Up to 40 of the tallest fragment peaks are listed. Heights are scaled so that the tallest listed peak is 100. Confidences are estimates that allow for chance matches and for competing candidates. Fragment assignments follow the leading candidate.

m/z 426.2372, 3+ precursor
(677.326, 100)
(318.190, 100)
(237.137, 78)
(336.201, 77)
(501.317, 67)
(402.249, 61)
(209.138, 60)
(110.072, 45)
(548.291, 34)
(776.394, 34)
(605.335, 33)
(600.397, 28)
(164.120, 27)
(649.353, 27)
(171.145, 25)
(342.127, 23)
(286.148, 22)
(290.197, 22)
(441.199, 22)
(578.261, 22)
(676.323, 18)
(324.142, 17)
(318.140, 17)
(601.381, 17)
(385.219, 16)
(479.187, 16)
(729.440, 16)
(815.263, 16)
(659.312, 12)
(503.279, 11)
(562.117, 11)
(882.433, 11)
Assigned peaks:
* 402.25 = y3+ +RAR
* 501.32 = y4+ +V
* 600.40 = y5+ +V
* 578.26 = b4+
* 677.33 = b5+ +V
* 776.39 = b6+ +V
* 659.31 = b5-H2O+
Putative peptide: NFC(+57.02)RVVVRAR [90%]
Elemental formula: C54H93N21O13S
Mass error: -6.6 ppm
Share of listed intensity explained: 30%
Protein match: Sodium leak channel NALCN (Nalcn, Q8BXR5)
Position in protein: 848-857
Organism: Mus musculus
Residues the ladder does not order: N1-R4, R8-R10

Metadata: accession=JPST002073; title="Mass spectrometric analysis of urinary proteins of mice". The biological material was derived from Mus musculus. Mouse urinary proteins analysed by semiquantitative LC-MS/MS on a TripleTOF 5600. Experimental condition: material: urine. Digest: trypsin. Which instrument? TripleTOF 5600.